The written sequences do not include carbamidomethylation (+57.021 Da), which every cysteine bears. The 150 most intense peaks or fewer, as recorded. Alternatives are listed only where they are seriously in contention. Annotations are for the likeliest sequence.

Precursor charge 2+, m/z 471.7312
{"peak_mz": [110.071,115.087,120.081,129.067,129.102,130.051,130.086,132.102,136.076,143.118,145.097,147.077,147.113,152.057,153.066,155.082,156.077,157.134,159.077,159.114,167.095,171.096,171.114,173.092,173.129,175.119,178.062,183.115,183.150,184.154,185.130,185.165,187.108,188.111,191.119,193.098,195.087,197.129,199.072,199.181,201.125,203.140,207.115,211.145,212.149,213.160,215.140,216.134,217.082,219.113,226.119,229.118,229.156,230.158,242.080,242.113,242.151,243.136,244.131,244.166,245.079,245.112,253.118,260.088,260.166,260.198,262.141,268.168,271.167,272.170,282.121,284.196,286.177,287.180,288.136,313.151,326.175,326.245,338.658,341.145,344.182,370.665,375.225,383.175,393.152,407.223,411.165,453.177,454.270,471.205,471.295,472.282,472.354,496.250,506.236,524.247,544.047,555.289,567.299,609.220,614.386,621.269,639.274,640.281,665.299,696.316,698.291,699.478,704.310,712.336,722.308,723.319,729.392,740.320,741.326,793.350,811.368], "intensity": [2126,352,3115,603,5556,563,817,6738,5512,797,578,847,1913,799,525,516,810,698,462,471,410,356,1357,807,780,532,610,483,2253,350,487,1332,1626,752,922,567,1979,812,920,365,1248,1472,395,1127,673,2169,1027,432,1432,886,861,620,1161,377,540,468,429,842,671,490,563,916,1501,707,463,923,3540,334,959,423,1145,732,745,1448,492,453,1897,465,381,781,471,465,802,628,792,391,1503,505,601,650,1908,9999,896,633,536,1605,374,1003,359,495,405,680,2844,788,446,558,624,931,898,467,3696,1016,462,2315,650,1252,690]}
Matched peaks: 132.102 [y1 +L] | 203.140 [y2 +A] | 195.087 [b2 +GH] | 282.121 [b3 +S] | 411.165 [b4 +E] | 524.247 [b5 +L] | 639.274 [b6 +D] | 740.320 [b7 +T] | 370.665 [b7^2] | 811.368 [b8 +A] | 185.130 [y2-18] | 286.177 [y3-18] | 393.152 [b4-18] | 506.236 [b5-18] | 621.269 [b6-18] | 722.308 [b7-18] | 793.350 [b8-18] | 167.095 [a2] | 496.250 [a5] | 110.071 [imm(H)] | 640.281 [b6 M+1] | 741.326 [b7 M+1]
Candidates:
- GHSELDTAL, probability 0.99
Mods: none
Precursor error: +2.6 ppm
Intensity explained: 26%
Bonds covered: 7 of 8
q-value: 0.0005
From protein: Aflatoxin B1 aldehyde reductase member 3 (akr7a3, Q6DHD5)
Organism: Danio rerio
Measured neutral mass: 941.448 Da
Peptide ends: one end was not made by the enzyme

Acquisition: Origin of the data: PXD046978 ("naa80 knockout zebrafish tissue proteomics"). The biological source of the sample is Danio rerio. Tissue lysis in NP-40 buffer, reduction/alkylation, protein aggregation capture on magnetic beads, trypsin/LysC digestion, C18 desalting; nanoLC 50 cm C18, 195 min gradient, Orbitrap Exploris 480 DDA Top15 HCD. The proteins underwent trypsin digestion. MS/MS on Orbitrap Exploris 480, fragmentation by HCD.